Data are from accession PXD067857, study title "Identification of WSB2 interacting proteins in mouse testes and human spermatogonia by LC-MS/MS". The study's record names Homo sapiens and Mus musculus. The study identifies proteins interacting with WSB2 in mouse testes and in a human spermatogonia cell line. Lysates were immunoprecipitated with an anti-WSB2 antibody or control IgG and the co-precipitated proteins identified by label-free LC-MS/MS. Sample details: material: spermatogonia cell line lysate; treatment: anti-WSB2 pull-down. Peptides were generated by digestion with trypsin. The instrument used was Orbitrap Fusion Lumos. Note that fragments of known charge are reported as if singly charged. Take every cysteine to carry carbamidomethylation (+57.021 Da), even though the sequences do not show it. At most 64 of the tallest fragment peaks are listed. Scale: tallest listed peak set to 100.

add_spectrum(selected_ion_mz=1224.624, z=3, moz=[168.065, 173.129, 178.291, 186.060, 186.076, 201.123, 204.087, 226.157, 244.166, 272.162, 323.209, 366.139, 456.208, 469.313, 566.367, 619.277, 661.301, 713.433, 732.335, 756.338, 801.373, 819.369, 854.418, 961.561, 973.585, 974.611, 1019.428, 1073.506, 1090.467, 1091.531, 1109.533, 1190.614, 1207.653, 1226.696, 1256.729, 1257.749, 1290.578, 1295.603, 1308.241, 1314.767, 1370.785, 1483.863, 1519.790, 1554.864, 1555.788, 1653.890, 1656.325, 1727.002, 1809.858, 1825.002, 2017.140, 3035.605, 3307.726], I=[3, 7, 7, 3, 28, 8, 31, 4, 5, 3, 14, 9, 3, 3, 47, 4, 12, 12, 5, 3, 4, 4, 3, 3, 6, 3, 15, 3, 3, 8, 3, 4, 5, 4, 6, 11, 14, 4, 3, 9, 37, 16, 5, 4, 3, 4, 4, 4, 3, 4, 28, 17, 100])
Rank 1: none found